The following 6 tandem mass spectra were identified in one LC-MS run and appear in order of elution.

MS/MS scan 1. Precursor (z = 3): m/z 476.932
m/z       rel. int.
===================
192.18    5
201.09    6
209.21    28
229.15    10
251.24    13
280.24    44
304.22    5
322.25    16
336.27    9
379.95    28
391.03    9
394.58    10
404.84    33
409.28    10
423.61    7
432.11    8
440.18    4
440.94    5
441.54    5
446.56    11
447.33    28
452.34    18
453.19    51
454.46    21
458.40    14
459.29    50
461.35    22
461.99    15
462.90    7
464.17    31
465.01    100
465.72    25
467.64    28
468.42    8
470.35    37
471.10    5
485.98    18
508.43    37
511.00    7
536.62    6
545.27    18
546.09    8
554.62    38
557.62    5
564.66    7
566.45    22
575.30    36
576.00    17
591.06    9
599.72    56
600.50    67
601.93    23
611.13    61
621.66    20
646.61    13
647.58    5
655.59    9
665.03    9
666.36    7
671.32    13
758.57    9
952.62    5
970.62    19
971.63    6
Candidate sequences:
1. AHLHPDHLVEVR[Label:13C(6)] (very high, 99%)
Mods: a heavy SILAC label on R12
Bonds covered: 8 of 11
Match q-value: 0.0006
Neutral mass: 1427.774 Da
Annotated peaks:
209.21 b(2)
280.24 y(2)
304.22 b(3)-H2O
322.25 b(3)
336.27 b(6)^2
379.95 y(6)^2
404.84 b(7)^2
409.28 y(3)
452.34 b(8)-H2O^2
459.29 b(4)
461.35 b(8)^2
471.10 precursor-H2O^3
485.98 y(8)^2
508.43 y(4)
511.00 b(9)^2
554.62 y(9)^2
566.45 b(10)-H2O^2
575.30 b(10)^2
601.93 y(10)-H2O^2
611.13 y(10)^2
671.32 b(6)
758.57 y(6)
952.62 y(8)-H2O
970.62 y(8)
971.63 y(8)+i

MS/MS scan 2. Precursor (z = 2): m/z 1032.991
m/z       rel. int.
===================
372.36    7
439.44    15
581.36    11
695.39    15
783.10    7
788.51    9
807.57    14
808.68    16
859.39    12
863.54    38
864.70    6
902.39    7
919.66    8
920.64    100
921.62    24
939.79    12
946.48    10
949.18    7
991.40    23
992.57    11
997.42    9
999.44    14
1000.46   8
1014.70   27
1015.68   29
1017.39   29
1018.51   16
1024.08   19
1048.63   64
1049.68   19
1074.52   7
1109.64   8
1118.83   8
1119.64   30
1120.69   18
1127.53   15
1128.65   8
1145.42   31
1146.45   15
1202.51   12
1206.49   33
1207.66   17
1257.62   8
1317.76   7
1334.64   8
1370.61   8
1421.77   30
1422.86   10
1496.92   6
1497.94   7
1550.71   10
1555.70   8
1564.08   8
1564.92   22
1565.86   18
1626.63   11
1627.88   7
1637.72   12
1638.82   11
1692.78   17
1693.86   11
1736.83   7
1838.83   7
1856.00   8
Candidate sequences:
1. APC[Carbamidomethyl]VSESQSAGAGPANAATQGK[Label:13C(6)] (very high, 99%)
Mods: carbamidomethylation on C3 and a heavy SILAC label on K22
Bonds covered: 18 of 21
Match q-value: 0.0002
Neutral mass: 2063.967 Da
Annotated peaks:
439.44 y(4)
581.36 y(6)
695.39 y(7)
859.39 b(8)
863.54 y(9)
864.70 y(9)+i
902.39 y(10)-H2O
920.64 y(10)
921.62 y(10)+i
946.48 b(9)
949.18 y(20)^2
991.40 y(11)
992.57 y(11)+i
997.42 y(21)^2
999.44 b(10)-H2O
1017.39 b(10)
1018.51 b(10)+i
1024.08 precursor-H2O^2
1048.63 y(12)
1049.68 y(12)+i
1074.52 b(11)
1119.64 y(13)
1120.69 y(13)+i
1127.53 b(12)-H2O
1128.65 b(12)-H2O+i
1145.42 b(12)
1146.45 b(12)+i
1202.51 b(13)
1206.49 y(14)
1207.66 y(14)+i
1317.76 y(15)-NH3
1334.64 y(15)
1370.61 b(15)
1421.77 y(16)
1422.86 y(16)+i
1550.71 y(17)
1555.70 b(17)
1626.63 b(18)
1637.72 y(18)
1638.82 y(18)+i
1736.83 y(19)
1838.83 b(20)-NH3
1856.00 b(20)

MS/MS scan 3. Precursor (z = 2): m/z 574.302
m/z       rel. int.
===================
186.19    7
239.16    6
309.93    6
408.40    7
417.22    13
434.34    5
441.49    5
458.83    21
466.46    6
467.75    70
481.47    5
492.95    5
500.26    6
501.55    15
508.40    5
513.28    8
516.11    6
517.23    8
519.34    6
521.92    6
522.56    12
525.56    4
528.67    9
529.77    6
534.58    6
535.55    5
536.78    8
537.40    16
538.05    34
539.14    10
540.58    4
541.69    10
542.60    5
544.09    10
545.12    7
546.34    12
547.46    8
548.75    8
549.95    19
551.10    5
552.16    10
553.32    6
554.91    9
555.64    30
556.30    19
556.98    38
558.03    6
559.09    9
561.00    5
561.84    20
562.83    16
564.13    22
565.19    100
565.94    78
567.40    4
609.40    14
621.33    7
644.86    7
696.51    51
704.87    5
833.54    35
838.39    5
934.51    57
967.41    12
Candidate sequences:
1. NVTHSWIER[Label:13C(6)] (very high, 99%)
Mods: a heavy SILAC label on R9
Bonds covered: 6 of 8
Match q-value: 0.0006
Neutral mass: 1146.589 Da
Annotated peaks:
186.19 a(2)
417.22 y(6)^2
434.34 b(4)-H2O
458.83 y(7)-H2O^2
467.75 y(7)^2
565.19 precursor-H2O^2
609.40 y(4)
696.51 y(5)
833.54 y(6)
838.39 b(7)
934.51 y(7)
967.41 b(8)

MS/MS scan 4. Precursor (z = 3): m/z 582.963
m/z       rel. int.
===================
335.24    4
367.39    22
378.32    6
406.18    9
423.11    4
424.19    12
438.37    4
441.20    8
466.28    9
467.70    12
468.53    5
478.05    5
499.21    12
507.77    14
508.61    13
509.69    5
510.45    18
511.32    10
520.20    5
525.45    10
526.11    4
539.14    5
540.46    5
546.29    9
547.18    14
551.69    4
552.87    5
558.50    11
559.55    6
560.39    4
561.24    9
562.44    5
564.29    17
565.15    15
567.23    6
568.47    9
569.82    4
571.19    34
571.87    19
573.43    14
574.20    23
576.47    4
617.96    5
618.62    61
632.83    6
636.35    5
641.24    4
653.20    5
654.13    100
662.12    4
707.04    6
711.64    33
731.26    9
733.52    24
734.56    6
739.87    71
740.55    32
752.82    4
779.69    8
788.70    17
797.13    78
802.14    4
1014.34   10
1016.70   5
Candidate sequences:
1. GPNGDAGR[Label:13C(6)]PGEPGLMGPR[Label:13C(6)] (very high, 99%)
Mods: a heavy SILAC label on R8 and a heavy SILAC label on R18
Bonds covered: 11 of 17
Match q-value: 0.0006
Neutral mass: 1745.867 Da
Annotated peaks:
335.24 y(3)
367.39 y(7)^2
424.19 b(5)-NH3
441.20 b(5)
466.28 y(4)
507.77 b(11)^2
561.24 y(5)-H2O
564.29 y(17)^3
618.62 y(12)^2
636.35 y(6)
654.13 y(13)^2
707.04 b(15)^2
711.64 y(14)^2
731.26 b(8)
733.52 y(7)
734.56 y(7)+i
739.87 y(15)^2
797.13 y(16)^2
1014.34 b(11)
1016.70 y(10)

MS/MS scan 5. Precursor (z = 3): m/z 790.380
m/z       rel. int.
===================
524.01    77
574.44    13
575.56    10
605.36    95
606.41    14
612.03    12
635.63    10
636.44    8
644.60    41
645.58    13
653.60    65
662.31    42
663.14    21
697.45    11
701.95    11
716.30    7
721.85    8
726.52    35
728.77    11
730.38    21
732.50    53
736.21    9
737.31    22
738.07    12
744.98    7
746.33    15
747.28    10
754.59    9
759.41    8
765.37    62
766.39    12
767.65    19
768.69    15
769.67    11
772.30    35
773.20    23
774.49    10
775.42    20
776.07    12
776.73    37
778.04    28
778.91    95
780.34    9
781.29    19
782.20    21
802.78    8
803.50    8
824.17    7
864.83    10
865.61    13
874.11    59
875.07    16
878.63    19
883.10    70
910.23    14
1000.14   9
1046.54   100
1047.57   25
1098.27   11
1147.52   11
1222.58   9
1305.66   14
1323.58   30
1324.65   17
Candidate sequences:
1. SSPVNNHSSPSQTPALC[Carbamidomethyl]PPETR[Label:13C(6)] (high, 90%)
Mods: carbamidomethylation on C17 and a heavy SILAC label on R22
Bonds covered: 8 of 21
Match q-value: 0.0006
Neutral mass: 2368.118 Da
Annotated peaks:
524.01 y(9)^2
574.44 y(10)^2
605.36 y(5)
606.41 y(5)+i
612.03 b(12)^2
662.31 b(13)^2
701.95 b(14)-H2O^2
730.38 y(13)^2
732.50 y(20)^3
737.31 b(15)-H2O^2
746.33 b(15)^2
765.37 y(6)
766.39 y(6)+i
874.11 b(17)-H2O^2
883.10 b(17)^2
1000.14 y(18)^2
1046.54 y(9)
1047.57 y(9)+i
1098.27 y(20)^2
1147.52 y(10)
1222.58 b(12)
1323.58 b(13)
1324.65 b(13)+i

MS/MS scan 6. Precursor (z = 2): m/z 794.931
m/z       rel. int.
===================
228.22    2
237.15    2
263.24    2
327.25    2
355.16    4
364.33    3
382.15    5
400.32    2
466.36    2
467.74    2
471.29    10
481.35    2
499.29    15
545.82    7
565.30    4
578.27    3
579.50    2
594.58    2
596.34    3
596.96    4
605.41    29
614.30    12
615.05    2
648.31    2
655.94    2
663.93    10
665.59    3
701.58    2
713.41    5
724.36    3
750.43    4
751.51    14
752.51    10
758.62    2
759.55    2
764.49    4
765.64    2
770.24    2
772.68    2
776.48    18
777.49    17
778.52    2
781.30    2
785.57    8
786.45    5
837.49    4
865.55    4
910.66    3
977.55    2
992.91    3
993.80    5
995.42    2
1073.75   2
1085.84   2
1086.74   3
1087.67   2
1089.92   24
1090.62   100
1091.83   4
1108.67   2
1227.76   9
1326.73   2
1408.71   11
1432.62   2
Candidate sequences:
1. YVVHPQISALNADR[Label:13C(6)] (very high, 99%)
Mods: a heavy SILAC label on R14
Bonds covered: 10 of 13
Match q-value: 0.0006
Neutral mass: 1587.847 Da
Annotated peaks:
471.29 a(4)
499.29 b(4)
578.27 b(5)-H2O
596.34 b(5)
605.41 y(11)-H2O^2
614.30 y(11)^2
663.93 y(12)^2
665.59 y(6)
713.41 y(13)^2
724.36 b(6)
837.49 b(7)
865.55 y(8)
977.55 b(9)-H2O
1090.62 y(10)
1108.67 b(10)
1227.76 y(11)
1326.73 y(12)
1408.71 b(13)

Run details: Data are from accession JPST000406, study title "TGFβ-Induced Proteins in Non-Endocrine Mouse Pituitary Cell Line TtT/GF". The sample was prepared from Mus musculus. The study asks which proteins are induced by TGFβ in the mouse pituitary cell line TtT/GF, which has folliculostellate and pericyte-like properties. SILAC was used: vehicle-treated cells in light medium were mixed with heavy-labelled cells treated with TGFβ or with the TGFβ receptor I inhibitor SB431542, in three experiments, with fractionated samples measured twice. TtT/GF cells SILAC-labelled (light Arg/Lys vs 13C6 Arg/Lys); vehicle (light) mixed with TGFβ or SB431542 (heavy) samples; proteins fractionated into about 24 fractions; LC-MS/MS on LTQ Orbitrap. Experimental condition: strain: TtT/GF; material: cultured cells; silac mix: vehicle (light) and TGFβ (heavy); fraction: fraction 14. Proteolysis: trypsin. Data were collected on LTQ Orbitrap. Fragment tolerance: 0.5 m/z.